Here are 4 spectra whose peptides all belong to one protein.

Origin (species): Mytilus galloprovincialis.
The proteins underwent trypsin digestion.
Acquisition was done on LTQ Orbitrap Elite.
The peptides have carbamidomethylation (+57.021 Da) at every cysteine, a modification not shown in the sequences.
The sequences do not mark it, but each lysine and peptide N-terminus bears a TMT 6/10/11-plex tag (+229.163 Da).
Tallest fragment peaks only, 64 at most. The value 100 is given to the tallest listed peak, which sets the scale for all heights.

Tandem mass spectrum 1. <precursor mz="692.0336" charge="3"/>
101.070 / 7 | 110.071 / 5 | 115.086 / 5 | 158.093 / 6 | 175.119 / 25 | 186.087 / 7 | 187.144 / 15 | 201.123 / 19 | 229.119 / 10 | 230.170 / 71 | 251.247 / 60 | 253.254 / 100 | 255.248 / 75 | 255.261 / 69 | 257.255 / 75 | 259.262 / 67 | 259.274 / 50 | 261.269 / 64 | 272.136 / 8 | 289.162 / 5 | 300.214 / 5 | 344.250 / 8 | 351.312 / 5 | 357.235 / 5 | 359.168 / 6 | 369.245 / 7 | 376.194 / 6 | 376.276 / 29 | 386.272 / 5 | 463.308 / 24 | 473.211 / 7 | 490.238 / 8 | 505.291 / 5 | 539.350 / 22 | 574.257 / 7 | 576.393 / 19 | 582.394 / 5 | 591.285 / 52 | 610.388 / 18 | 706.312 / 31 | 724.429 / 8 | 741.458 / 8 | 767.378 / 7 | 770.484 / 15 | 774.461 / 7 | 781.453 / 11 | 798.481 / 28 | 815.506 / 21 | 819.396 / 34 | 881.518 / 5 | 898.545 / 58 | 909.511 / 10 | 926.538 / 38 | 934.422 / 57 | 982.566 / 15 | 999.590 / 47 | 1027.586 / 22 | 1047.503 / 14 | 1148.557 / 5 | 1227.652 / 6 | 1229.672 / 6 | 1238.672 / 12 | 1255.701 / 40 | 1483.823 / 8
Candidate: RIGANGQTIDIDTNSNR
Posterior probability: 99%
Lower-ranked matches: n/a
Assignments: y1 +R = 175.12; y2 +N = 289.16; y3 +S = 376.19; y4 +N = 490.24; y5 +T = 591.29; y6 +D = 706.31; y7 +I = 819.40; y8 +D = 934.42; y9 +I = 1047.50; y10 +T = 1148.56; b1 +R = 386.27; b5 = 741.46; b6 +G = 798.48; b7 +Q = 926.54; b8 +T = 1027.59; b10 +ID = 1255.70; y1-NH3 = 158.09; y2-NH3 = 272.14; y3-NH3 = 359.17; y4-NH3 = 473.21; y5-NH3 = 574.26; b3-NH3 = 539.35; b4-NH3 = 610.39; b5-NH3 = 724.43; b6-NH3 = 781.45; b7-NH3 = 909.51; b8-H2O 2+ = 505.29; b10-NH3 = 1238.67; a6 = 770.48; a7 = 898.55; a8 = 999.59; imm. Q = 101.07; tag ion = 230.17

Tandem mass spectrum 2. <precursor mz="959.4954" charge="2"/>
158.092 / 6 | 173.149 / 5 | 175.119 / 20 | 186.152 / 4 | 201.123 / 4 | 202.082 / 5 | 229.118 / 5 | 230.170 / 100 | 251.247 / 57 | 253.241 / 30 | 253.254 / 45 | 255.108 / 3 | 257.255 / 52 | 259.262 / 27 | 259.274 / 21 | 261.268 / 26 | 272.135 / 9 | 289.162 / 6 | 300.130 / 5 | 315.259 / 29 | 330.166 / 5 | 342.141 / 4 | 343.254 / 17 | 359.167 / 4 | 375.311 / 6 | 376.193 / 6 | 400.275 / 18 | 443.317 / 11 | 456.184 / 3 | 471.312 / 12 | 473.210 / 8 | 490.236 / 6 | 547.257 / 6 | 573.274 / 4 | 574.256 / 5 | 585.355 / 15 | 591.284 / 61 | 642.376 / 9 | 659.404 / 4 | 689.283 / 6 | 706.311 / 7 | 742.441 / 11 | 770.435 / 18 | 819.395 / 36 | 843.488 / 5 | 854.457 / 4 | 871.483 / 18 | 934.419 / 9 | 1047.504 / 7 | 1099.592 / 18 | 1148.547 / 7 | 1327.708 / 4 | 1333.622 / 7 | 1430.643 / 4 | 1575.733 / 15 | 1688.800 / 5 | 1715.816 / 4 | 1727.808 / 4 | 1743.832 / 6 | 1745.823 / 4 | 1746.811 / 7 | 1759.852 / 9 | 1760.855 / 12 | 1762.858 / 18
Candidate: IGANGQTIDIDTNSNR
Posterior probability: 99%
Lower-ranked matches: n/a
Assignments: y1 +R = 175.12; y2 +N = 289.16; y3 +S = 376.19; y4 +N = 490.24; y5 +T = 591.28; y6 +D = 706.31; y7 +I = 819.40; y8 +D = 934.42; y9 +I = 1047.50; y10 +T = 1148.55; y12 +GQ = 1333.62; y15 +GAN = 1575.73; b1 +I = 343.25; b2 +G = 400.28; b3 +A = 471.31; b4 +N = 585.36; b5 +G = 642.38; b6 +Q = 770.44; b7 +T = 871.48; b9 +ID = 1099.59; b11 +ID = 1327.71; y1-NH3 = 158.09; y2-NH3 = 272.14; y3-NH3 = 359.17; y4-NH3 = 473.21; y5-H2O = 573.27; y5-NH3 = 574.26; y6-NH3 = 689.28; y13-NH3 = 1430.64; b7-NH3 = 854.46; a1 = 315.26; a3 = 443.32; a6 = 742.44; a7 = 843.49; int(ID-CO) = 201.12; int(NS) = 202.08; int(ID) = 229.12; int(NGQ) = 300.13; int(TID) = 330.17; tag ion = 230.17

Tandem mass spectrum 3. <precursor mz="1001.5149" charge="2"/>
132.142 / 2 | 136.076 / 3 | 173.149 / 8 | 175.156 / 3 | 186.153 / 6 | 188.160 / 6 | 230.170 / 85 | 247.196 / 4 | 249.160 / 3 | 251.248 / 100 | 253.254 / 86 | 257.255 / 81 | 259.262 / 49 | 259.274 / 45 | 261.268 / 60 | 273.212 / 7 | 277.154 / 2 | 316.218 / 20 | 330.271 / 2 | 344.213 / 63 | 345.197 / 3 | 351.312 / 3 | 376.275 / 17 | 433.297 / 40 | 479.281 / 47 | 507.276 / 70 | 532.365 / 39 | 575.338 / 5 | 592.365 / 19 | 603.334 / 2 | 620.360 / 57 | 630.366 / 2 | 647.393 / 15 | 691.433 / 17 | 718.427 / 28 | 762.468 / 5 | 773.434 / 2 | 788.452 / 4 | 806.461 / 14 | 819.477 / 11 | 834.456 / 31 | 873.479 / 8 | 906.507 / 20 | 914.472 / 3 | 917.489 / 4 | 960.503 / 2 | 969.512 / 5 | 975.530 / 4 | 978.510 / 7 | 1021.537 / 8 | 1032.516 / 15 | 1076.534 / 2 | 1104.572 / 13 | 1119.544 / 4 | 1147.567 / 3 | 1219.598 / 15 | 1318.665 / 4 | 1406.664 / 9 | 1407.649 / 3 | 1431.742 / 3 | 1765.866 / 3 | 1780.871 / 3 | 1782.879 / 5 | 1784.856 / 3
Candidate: NYLVDM[+15.9949]DSTADVGK
Posterior probability: 99%
Lower-ranked matches: n/a
Assignments: y1 +K = 376.28; y2 +G = 433.30; y3 +V = 532.37; y4 +D = 647.39; y5 +A = 718.43; y6 +T = 819.48; y7 +S = 906.51; y8 +D = 1021.54; b1 +N = 344.21; b2 +Y = 507.28; b3 +L = 620.36; b5 +VD = 834.46; y4-NH3 = 630.37; y9-CH4SO = 1104.57; y10-CH4SO = 1219.60; y11-CH4SO = 1318.67; b3-NH3 = 603.33; b6-CH4SO = 917.49; b7-CH4SO = 1032.52; b8-CH4SO = 1119.54; b11-CH4SO = 1406.66; a1 = 316.22; a2 = 479.28; a3 = 592.37; a5 = 806.46; p-CH4SO 2+ = 969.51; int(YL-CO) = 249.16; int(YL) = 277.15; imm. Y = 136.08; tag ion = 230.17

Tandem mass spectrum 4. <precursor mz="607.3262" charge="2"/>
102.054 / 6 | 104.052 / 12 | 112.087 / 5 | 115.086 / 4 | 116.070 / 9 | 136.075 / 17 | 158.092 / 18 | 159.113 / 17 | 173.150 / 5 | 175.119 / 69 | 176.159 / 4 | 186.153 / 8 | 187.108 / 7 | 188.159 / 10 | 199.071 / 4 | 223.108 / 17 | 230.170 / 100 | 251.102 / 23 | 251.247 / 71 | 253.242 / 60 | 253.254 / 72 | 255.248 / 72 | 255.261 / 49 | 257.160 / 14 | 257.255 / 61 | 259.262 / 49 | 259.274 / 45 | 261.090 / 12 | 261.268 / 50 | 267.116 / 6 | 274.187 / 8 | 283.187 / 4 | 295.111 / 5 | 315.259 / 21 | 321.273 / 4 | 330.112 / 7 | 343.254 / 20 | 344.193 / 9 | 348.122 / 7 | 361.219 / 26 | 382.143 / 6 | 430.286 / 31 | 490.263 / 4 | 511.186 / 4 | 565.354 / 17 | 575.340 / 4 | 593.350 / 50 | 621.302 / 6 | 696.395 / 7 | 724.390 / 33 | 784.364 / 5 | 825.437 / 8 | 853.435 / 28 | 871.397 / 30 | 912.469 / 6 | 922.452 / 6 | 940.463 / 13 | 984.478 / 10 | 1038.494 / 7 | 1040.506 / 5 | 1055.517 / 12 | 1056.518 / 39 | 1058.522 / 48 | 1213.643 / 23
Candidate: ISYMESVR
Posterior probability: 99%
Lower-ranked matches: n/a
Assignments: y1 +R = 175.12; y2 +V = 274.19; y3 +S = 361.22; y4 +E = 490.26; y5 +M = 621.30; y6 +Y = 784.36; y7 +S = 871.40; b1 +I = 343.25; b2 +S = 430.29; b3 +Y = 593.35; b4 +M = 724.39; b5 +E = 853.44; b6 +S = 940.46; y1-NH3 = 158.09; y2-NH3 = 257.16; y3-NH3 = 344.19; b3-H2O = 575.34; b6-H2O = 922.45; a1 = 315.26; a3 = 565.35; a4 = 696.40; a5 = 825.44; a6 = 912.47; p = 1213.64; int(MES-H2O) = 330.11; int(MES) = 348.12; int(SYM) = 382.14; int(SYME) = 511.19; imm. E = 102.05; imm. M = 104.05; imm. R-NH3 = 112.09; imm. Y = 136.08; tag ion = 230.17

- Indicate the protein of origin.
  Hemicentin (MGAL_10B047027, A0A8B6FU41).